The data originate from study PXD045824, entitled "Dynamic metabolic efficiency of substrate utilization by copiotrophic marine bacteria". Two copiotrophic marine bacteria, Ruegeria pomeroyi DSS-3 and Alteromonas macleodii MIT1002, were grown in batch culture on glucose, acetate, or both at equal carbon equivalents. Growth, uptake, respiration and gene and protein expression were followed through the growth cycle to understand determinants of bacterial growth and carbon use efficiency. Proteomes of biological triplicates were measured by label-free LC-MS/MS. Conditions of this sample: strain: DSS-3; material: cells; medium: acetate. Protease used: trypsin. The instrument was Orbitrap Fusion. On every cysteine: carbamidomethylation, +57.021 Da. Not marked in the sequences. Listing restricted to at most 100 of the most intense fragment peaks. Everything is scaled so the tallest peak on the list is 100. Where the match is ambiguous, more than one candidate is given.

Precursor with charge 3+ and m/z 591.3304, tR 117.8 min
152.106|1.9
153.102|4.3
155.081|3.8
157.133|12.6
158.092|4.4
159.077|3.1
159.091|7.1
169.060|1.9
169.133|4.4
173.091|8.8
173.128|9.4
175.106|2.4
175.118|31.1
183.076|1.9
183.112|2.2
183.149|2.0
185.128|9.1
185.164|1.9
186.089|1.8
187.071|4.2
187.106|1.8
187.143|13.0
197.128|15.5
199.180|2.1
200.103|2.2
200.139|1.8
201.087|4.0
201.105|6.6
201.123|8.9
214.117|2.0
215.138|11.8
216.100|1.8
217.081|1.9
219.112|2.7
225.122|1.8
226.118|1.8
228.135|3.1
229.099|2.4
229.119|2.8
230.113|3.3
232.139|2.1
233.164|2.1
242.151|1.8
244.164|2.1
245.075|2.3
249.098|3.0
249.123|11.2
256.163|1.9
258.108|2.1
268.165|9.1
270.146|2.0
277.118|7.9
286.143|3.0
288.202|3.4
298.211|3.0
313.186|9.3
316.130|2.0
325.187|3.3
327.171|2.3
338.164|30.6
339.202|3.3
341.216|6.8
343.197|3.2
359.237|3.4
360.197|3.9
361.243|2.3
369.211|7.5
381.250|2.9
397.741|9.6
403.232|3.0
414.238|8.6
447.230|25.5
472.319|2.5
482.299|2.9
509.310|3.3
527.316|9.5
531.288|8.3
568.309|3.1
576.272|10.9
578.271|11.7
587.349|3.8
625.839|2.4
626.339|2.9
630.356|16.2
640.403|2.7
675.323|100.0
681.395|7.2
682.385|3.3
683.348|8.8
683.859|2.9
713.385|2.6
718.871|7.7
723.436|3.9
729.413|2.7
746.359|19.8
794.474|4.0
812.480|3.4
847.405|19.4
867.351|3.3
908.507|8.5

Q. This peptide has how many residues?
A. Length: 17 residues.

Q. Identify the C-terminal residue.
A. Arginine [R].

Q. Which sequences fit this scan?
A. LTQALITALTAPMSQGR, 99%

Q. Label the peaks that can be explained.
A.
155.081	internal TA-H2O
157.133	internal AL-CO
158.092	y(1)-NH3
173.091	internal TA
175.118	y(1)
185.128	internal AL
187.143	a(2)
197.128	b(2)-H2O
200.103	internal QA
201.105	internal PM-CO
215.138	b(2)
229.099	internal PM
230.113	internal TQ
232.139	y(2)
270.146	internal TAP
298.211	internal ALI
313.186	internal QAL
316.130	internal PMS
325.187	b(3)-H2O
338.164	y(6)²⁺
343.197	b(3)
360.197	y(3)
414.238	b(4)
447.230	y(4)
509.310	b(5)-H2O
527.316	b(5)
578.271	y(5)
640.403	b(6)
675.323	y(6)
723.436	b(7)-H2O
746.359	y(7)
794.474	b(8)-H2O
812.480	b(8)
847.405	y(8)

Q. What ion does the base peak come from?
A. The identity of the m/z 675.323 peak is y(6): the last 6 residues (PMSQGR), charge 1+.